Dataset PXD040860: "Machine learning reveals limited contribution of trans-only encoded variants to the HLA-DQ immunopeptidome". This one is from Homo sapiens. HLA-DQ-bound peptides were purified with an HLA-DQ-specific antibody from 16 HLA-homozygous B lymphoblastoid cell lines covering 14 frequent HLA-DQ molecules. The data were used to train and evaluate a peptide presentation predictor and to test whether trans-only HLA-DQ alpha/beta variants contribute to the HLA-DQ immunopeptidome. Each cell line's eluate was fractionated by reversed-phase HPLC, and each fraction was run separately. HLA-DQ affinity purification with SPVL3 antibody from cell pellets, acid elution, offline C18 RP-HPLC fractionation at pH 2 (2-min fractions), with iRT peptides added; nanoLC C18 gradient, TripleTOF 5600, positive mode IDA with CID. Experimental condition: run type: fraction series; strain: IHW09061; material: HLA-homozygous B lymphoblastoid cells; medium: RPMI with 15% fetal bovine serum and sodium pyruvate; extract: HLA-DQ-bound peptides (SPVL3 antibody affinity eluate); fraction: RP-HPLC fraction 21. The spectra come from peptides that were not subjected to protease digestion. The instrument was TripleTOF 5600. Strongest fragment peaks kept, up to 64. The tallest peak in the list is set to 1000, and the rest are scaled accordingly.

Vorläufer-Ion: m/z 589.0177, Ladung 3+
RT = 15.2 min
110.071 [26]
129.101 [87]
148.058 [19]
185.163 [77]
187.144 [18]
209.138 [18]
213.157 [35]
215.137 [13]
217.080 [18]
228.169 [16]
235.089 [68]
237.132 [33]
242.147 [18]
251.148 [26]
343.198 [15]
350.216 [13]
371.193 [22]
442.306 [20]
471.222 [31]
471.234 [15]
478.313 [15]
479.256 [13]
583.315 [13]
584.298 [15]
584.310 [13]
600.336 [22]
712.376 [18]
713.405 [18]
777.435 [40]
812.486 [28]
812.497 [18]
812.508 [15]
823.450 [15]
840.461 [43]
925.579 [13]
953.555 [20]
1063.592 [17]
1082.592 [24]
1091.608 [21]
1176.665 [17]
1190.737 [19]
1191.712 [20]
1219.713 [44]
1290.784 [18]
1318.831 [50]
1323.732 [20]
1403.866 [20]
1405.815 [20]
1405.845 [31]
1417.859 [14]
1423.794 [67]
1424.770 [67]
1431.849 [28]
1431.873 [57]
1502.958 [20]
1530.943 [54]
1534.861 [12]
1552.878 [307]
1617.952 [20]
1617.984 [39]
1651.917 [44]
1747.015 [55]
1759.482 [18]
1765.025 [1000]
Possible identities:
#1 LVKGGQDVKKKVHLSE (secure)
Calculated mass: 1764.0258 Da
Precursor error: +3.1 ppm
Share of listed intensity explained: 64%
Bonds covered: 9 of 15
Taxon: Homo sapiens
Identified fragments: {"Imm-H": 110.07, "y1+": 148.06, "a2+": 185.16, "b2+": 213.16, "y2-H2O+": 217.08, "y2+": 235.09, "int(DVK)": 343.20, "int(VHL)": 350.22, "int(KVHL)": 478.31, "y10-NH3++": 583.32, "y5+": 584.30, "y6+": 712.38, "y7-NH3+": 823.45, "y7+": 840.46, "b9+": 925.58, "b13+": 1417.86, "y13+": 1424.77, "b14+": 1530.94, "y14-H2O+": 1534.86, "y14+": 1552.88, "b15+": 1617.98, "y15+": 1651.92, "prec+": 1765.03}